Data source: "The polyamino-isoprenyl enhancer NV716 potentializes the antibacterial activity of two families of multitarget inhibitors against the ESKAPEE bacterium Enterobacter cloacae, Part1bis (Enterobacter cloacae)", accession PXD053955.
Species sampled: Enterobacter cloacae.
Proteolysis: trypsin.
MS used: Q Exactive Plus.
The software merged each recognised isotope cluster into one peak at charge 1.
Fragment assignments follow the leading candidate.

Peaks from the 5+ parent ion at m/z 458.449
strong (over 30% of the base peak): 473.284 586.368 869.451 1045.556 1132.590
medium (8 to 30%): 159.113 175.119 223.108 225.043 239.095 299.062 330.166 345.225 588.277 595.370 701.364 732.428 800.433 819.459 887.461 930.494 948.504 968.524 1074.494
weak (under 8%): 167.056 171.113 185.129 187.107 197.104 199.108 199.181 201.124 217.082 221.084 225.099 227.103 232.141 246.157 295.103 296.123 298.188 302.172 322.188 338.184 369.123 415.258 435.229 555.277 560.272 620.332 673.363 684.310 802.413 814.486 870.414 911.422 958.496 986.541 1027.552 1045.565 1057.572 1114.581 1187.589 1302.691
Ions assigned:
175.119,y1
246.157,y2
345.225,y3
595.370,y5
298.188,y5++
732.428,y6
819.459,y7
948.504,y8
1045.556,y9
1132.590,y10
1302.691,y12
588.277,b5
701.364,b6
800.433,b7
887.461,b8
986.541,b9
1057.572,b10
930.494,y8-H2O
1027.552,y9-H2O
1114.581,y10-H2O
869.451,b8-H2O
435.229,b8-H2O++
968.524,b9-H2O
223.108,a2
673.363,a6
159.113,int VS-CO
171.113,int VA
187.107,int VS
197.104,int SH-CO
199.108,int PE-CO
217.082,int ES
225.099,int SH
227.103,int PE
338.184,int SHL
Sequence: SYSHLLVSVAVSPESHHLVAR, 0.99
Modifications: none; Calculated mass: 2287.2073 Da; Intensity explained: 69%; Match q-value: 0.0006; Order taken from the database: S1-L5, H17-L18